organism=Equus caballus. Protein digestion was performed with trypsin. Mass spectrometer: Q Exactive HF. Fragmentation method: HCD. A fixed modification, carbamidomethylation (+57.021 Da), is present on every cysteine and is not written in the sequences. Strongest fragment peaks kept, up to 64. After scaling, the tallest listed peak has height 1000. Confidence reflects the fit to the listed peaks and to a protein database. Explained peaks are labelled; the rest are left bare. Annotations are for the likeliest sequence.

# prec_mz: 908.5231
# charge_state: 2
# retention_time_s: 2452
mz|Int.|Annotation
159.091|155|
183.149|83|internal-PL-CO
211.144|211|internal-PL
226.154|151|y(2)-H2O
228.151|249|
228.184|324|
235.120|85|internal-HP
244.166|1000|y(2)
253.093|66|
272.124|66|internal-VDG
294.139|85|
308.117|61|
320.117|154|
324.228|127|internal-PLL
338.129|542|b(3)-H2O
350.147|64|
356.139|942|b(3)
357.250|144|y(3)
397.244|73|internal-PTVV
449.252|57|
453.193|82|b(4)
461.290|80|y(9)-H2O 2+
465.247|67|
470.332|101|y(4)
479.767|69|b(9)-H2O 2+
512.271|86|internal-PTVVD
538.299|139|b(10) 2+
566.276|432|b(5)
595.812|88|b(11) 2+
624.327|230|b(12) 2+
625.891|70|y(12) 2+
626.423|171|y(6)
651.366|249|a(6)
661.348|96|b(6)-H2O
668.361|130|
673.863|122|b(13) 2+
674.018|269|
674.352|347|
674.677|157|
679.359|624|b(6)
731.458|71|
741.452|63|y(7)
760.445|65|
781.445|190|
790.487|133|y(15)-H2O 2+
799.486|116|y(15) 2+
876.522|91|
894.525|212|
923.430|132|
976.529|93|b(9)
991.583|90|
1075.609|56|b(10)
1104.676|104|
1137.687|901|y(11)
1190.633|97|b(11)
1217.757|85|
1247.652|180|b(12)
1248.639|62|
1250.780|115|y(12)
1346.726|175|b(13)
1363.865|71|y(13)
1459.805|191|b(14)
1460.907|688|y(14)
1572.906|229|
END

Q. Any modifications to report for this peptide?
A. No, none.

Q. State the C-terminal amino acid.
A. The residue is lysine (K).

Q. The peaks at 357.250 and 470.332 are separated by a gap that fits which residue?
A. The observed gap, 113.082, agrees with the residue mass of leucine or isoleucine (L/I), 113.084.

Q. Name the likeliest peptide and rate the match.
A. MSHPLLPTVVDGVLLPK (confidence 0.99)

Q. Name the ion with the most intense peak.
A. The peak at m/z 244.166 is assigned to y(2), which represents the last 2 residues (PK), charge 1+.

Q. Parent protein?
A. Carboxylic ester hydrolase (LOC100050764, A0A3Q2H8G8), residues 310 to 326.